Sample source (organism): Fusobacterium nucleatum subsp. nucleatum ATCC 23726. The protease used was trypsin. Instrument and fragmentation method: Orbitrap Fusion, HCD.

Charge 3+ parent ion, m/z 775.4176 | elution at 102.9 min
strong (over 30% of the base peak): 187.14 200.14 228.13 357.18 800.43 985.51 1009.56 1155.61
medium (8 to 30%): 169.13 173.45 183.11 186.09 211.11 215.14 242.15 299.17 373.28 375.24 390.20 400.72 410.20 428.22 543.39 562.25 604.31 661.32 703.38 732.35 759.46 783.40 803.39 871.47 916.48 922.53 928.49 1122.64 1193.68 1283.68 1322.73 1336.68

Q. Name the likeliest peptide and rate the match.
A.
1. LAGANAYGPIIQGLNAPVNDLSR | 0.99

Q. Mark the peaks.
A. 186.09 int. AN; 200.14 int. LN-28; 228.13 int. LN; 242.15 b3; 299.17 int. IQG; 375.24 y3; 400.72 y7^2; 410.20 b5-17; 604.31 y5; 703.38 y6; 783.40 y7-17; 800.43 y7; 871.47 y8; 928.49 b10; 985.51 y9; 1155.61 y11; 1283.68 y12; 1322.73 b14-17

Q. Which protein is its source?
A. Phosphate acetyltransferase (pta, D5RD20), residues 290 to 312.